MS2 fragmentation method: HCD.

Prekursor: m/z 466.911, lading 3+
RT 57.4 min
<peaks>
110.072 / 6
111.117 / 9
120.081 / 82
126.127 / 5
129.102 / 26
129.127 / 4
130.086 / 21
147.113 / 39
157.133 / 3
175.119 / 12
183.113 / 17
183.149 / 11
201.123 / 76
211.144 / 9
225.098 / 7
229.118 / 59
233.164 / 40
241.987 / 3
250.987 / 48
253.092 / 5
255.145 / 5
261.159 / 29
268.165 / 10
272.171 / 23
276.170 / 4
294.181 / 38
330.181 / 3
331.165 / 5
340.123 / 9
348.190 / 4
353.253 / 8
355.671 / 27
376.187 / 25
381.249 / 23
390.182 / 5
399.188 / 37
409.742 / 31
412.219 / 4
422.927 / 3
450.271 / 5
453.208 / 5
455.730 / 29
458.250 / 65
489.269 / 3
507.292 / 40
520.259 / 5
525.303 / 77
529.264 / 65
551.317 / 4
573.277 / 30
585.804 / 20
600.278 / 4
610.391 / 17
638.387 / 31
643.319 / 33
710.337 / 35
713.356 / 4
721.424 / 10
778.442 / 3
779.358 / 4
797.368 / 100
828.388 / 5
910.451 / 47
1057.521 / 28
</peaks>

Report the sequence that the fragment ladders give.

The neutral mass of the precursor (m/z 466.911, 3+) is 1397.711 Da.

Take water plus a proton (19.018) as the start and read the y series from the C-terminus:
y1 175.119: +156.101 = R
y2 272.171: +97.052 = P
y3 458.250: +186.079 = W
y4 573.277: +115.027 = D
y5 710.337: +137.060 = H
y6 797.368: +87.031 = S
y7 910.451: +113.083 = L/I
y8 1057.521: +147.070 = F
Remaining mass between the last y ion and MH+: 341.20 = a gap of unknown composition

b series read N-terminus first; origin at a proton (1.007):
b2 229.118: +228.111 = a gap, perhaps D + L/I, or E + V, or M + P
b4 489.269: +260.151 = a gap, perhaps F + L/I

Given the precursor mass, the b ion at 229.118 and the y ion at 1057.521 break bonds that are 113.09 apart: L/I

That gives <gap 228.111>LFLSHDWPR; these steps do not settle the rest. L = Leu or Ile.

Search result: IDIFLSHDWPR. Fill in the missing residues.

228.111 Da is ID, whose residues add up to 228.111.
Calculated mass 1397.709 Da; observed 1397.711 Da.

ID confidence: 99%
Fragment matches: 110.072 (Imm-H), 120.081 (Imm-F), 175.119 (y(1)), 201.123 (a(2)), 225.098 (int(SH)), 229.118 (b(2)), 233.164 (int(IF-CO)), 253.092 (int(HD)), 255.145 (y(2)-NH3), 261.159 (int(IF)), 272.171 (y(2)), 330.181 (int(FLS-H2O)), 340.123 (int(SHD)), 348.190 (int(FLS)), 355.671 (y(5)^2), 376.187 (int(DIF)), 390.182 (y(6)-H2O^2), 399.188 (y(6)^2), 453.208 (int(LSHD)), 455.730 (y(7)^2), 458.250 (y(3)), 489.269 (b(4)), 520.259 (y(8)-H2O^2), 529.264 (y(8)^2), 573.277 (y(4)), 585.804 (y(9)^2), 643.319 (y(10)^2), 710.337 (y(5)), 779.358 (y(6)-H2O), 797.368 (y(6)), 910.451 (y(7)), 1057.521 (y(8))